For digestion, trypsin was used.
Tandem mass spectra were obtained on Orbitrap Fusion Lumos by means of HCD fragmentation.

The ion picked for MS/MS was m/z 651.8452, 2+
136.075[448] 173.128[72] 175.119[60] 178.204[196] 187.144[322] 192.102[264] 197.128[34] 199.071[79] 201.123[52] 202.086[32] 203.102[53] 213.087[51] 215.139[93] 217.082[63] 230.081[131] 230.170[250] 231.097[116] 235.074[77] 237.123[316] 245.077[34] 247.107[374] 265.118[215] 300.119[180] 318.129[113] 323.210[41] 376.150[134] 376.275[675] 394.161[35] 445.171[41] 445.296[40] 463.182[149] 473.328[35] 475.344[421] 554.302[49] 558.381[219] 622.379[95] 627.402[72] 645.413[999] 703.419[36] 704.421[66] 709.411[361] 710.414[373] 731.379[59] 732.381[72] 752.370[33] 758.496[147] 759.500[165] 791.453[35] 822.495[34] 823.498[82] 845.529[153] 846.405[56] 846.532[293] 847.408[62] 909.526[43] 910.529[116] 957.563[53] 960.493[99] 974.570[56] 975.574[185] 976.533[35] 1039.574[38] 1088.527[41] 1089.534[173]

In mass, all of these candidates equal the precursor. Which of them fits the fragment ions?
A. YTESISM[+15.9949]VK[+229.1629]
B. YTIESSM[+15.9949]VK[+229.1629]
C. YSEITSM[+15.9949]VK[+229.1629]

Answer: A
b and y ions that find a matching peak: 8 for A, 5 for B and 4 for C.

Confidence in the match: almost certain
Peak identities:
  136.075 Imm-Y
  230.170 intact tag
  237.123 a2
  247.107 b2-18
  265.118 b2
  300.119 TES-18 internal
  318.129 TES internal
  376.150 b3-18
  376.275 y1
  394.161 b3
  463.182 b4-18
  475.344 y2
  558.381 y3-64
  622.379 y3
  645.413 y4-64
  709.411 y4
  758.496 y5-64
  822.495 y5
  845.529 y6-64
  909.526 y6
  974.570 y7-64